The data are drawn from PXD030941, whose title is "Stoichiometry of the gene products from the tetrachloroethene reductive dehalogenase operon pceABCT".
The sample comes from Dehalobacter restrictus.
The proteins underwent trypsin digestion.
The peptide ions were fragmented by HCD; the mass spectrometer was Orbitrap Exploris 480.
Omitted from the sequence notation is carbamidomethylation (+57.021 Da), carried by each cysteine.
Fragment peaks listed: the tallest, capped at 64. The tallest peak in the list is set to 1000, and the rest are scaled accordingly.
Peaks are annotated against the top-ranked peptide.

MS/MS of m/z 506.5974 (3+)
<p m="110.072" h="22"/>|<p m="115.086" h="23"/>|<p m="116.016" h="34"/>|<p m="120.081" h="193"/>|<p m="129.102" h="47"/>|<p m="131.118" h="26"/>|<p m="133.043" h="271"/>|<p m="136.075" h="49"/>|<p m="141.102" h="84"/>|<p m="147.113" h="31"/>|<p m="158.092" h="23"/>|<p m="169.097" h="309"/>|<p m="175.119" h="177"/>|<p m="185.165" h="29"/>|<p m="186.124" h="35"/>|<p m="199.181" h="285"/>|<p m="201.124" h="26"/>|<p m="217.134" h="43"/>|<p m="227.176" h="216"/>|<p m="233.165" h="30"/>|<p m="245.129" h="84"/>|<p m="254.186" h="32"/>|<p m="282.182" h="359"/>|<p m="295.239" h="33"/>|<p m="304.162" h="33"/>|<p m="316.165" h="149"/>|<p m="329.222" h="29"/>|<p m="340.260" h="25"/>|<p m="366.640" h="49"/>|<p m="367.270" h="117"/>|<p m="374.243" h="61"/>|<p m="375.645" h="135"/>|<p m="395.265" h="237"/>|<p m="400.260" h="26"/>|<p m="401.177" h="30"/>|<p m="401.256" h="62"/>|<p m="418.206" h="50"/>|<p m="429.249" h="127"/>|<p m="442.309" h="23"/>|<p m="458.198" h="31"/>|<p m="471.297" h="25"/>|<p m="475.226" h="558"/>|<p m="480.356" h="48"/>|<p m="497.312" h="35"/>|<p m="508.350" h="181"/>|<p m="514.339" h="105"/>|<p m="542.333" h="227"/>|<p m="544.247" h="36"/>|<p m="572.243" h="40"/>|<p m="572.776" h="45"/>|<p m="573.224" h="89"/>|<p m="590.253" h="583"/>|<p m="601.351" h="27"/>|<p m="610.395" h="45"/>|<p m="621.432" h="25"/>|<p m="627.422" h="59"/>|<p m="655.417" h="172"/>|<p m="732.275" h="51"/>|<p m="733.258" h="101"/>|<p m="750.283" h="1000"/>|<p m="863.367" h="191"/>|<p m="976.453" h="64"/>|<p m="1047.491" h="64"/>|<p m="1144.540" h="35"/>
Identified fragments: y6+ at 750.28 | y5+ at 590.25 | y4+ at 475.23 | internal-PAL at 282.18 | internal-PA at 169.10 | a2+ at 199.18 | Imm-C(cam) at 133.04 | internal-PALI at 395.27 | b5+ at 542.33 | b2+ at 227.18 | Imm-F at 120.08 | y7+ at 863.37 | y1+ at 175.12 | b6+ at 655.42 | internal-FPA at 316.17 | y6++ at 375.65 | internal-LFPA at 429.25 | a5+ at 514.34 | y6-NH3+ at 733.26 | y5-NH3+ at 573.22 | internal-PA-CO at 141.10 | internal-FP at 245.13 | y8+ at 976.45 | y9+ at 1047.49 | b3+ at 374.24 | a6+ at 627.42 | y6-H2O+ at 732.28 | y3+ at 418.21 | y6-H2O++ at 366.64 | y10++ at 572.78 | internal-FP-CO at 217.13 | y5-H2O+ at 572.24 | y10+ at 1144.54 | y2+ at 304.16 | y4-NH3+ at 458.20 | y3-NH3+ at 401.18 | b4+ at 471.30 | y1-NH3+ at 158.09
Best match: ILFPALICN[Deamidated]GNER - 99%
Modified residues: deamidation on N9
Monoisotopic mass: 1516.7708 Da
Mass error: -0.3 ppm
Backbone bonds with an ion: 11 of 12
Organism: Dehalobacter restrictus
Measured neutral mass: 1516.770 Da
Order not fixed by the main ion series: none